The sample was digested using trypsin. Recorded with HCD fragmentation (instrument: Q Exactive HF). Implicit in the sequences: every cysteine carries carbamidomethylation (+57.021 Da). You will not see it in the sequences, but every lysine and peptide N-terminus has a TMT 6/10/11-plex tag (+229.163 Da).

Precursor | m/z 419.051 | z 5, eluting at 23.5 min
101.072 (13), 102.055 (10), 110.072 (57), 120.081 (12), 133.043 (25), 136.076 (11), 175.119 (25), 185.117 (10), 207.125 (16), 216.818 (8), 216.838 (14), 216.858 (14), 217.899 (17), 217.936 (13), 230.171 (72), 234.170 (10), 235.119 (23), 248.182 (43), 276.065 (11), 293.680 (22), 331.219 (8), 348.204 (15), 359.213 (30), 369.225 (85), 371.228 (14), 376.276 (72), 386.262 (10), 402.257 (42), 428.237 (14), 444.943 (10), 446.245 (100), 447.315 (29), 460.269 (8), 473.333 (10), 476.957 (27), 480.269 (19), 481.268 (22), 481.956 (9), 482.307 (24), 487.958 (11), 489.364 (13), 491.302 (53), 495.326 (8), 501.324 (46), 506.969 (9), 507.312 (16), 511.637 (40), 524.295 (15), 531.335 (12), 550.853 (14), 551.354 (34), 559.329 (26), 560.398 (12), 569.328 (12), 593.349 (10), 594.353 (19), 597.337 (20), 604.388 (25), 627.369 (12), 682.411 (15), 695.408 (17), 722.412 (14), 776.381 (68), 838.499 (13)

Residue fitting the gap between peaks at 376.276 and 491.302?
The step is 115.026; aspartate (D) has residue mass 115.027 and matches it.

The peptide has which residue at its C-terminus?
Lysine, written K.

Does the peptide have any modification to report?
No, nothing to report.

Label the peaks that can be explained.
mz,ion
376.28,y1
491.30,y2
604.39,y3
371.23,y4^2
838.50,y5
444.94,y7^3
487.96,y8^3
511.64,y9^3
359.21,b1
446.25,b2
559.33,b3
627.37,b7^2
428.24,b2-18
331.22,a1
531.34,a3
348.20,PHI internal
695.41,AEHK internal
102.06,immonium E
110.07,immonium H
230.17,cleaved tag

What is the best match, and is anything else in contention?
- ESIAEHKPHIDK (confidence 99%)
Apparently also in the isolation window: TAVCDIPPR [z=3] - y1 175.12, y3 369.23, b2 402.26, y4 482.31, b3 501.32, y5 597.34, b5 776.38